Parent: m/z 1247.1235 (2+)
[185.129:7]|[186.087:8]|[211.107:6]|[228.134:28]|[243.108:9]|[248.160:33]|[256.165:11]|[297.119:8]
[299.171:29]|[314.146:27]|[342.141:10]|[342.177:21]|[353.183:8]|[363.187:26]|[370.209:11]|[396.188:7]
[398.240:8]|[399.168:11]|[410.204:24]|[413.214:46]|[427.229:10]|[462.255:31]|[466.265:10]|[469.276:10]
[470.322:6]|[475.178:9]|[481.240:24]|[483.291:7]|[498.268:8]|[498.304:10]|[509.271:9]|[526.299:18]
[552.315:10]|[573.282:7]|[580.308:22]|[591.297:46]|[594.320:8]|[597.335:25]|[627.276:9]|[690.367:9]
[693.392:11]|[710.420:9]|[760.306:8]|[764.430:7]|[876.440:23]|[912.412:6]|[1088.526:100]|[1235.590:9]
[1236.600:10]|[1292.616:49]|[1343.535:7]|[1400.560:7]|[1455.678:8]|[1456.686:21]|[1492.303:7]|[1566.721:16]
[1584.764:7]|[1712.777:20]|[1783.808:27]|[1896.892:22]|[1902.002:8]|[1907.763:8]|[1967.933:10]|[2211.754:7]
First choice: VQNALALAEQYGFPDWVEVDTK (0.99)
PTMs: none
Formula: C114H169N27O36
Calculated monoisotopic mass: 2492.2224 Da
Error: +4.0 ppm
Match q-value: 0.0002
Protein: Small ribosomal subunit protein uS4 (rpsD, A0A2K8UDT6)
Residues: 155-176
Species: Candidatus Thiodictyon
Observed mass: 2492.232 Da
Residues whose order the peaks leave open: V1-Q2, E9-Q10, P14-D15, T21-K22
Assignments: y2 248.160; y3 363.187; y4 462.255; y5 591.297; y6 690.367; y7 876.440; y9 1088.526; y10 1235.590; y11 1292.616; y12 1455.678; y14 1712.777; y15 1783.808; y16 1896.892; y17 1967.933; b2 228.134; b3 342.177; b4 413.214; b5 526.299; b6 597.335; b7 710.420; y5-H2O 573.282; y13-NH3 1566.721; b2-NH3 211.107; b4-NH3 396.188; b5-NH3 509.271; b6-NH3 580.308; b7-NH3 693.392; b8-NH3 764.430; a5 498.304; internal AL 185.129; internal NA 186.087; internal QN 243.108; internal ALA 256.165; internal NAL 299.171; internal QNA 314.146; internal NALA 370.209; internal PDW 399.168; internal QNAL 427.229; internal PDWVE 627.276; y10 13C 1236.600

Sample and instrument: Sample organism: Candidatus Thiodictyon syntrophicum str. Cad16. Recorded for this sample: strain: Cad16T; genome: GCA_002813775.1; material: cells from in situ dialysis bag culture; medium: autotrophic Pfennig's medium II; setting: Lake Cadagno chemocline, in situ. The sample was digested using trypsin. Mass spectrometer Q Exactive, fragmentation HCD.